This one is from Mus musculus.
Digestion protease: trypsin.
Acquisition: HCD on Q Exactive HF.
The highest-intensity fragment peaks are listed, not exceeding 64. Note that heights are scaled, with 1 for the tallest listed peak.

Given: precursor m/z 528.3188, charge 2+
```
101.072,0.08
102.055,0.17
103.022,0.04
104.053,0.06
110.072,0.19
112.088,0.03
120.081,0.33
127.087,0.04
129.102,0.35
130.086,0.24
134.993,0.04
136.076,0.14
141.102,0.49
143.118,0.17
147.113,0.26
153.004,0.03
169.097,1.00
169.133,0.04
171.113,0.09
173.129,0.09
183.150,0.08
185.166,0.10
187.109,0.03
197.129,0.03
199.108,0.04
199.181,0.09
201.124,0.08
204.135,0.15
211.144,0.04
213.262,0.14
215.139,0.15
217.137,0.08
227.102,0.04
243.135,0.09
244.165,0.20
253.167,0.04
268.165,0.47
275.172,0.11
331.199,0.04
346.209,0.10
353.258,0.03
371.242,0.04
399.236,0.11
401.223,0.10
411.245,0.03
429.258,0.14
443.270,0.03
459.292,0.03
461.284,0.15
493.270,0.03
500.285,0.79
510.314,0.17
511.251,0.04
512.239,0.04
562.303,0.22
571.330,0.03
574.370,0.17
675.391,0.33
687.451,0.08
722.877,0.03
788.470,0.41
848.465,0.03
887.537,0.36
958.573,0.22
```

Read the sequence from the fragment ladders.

The precursor is at m/z 528.3188, its charge is 2+, and its neutral mass is 1054.623 Da.

y series, C-terminal end first, starting from the mass of water plus a proton (19.018):
y1 147.113: +128.095 = K
y2 204.135: +57.022 = G
y3 275.172: +71.037 = A
y4 346.209: +71.037 = A
y5 459.292: +113.083 = L/I
y6 562.303: +103.011 = C
y7 675.391: +113.088 = L/I
y8 788.470: +113.079 = L/I
y9 887.537: +99.067 = V
y10 958.573: +71.036 = A
Step from the final y ion to the whole peptide (MH+): 97.06 = P

b ions, from the N-terminus, starting at a proton (1.007):
b2 169.097: +168.090 = tentatively A + P, order unknown
b3 268.165: +99.068 = V

So the match is PAVLLCLAAGK, and its mass works out to 1054.621 Da. The masses do not tell L from I, so that choice is not read from the ladders.

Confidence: high, 99%
Annotation: 147.113 y1 +K, 204.135 y2 +G, 275.172 y3 +A, 346.209 y4 +A, 459.292 y5 +L, 562.303 y6 +C, 675.391 y7 +L, 788.470 y8 +L, 887.537 y9 +V, 958.573 y10 +A, 169.097 b2 +PA, 268.165 b3 +V, 129.102 y1-H2O, 130.086 y1-NH3, 187.109 y2-NH3, 141.102 a2, 143.118 int AV-CO, 171.113 int AV, 401.223 int LCLA, 443.270 int LLCL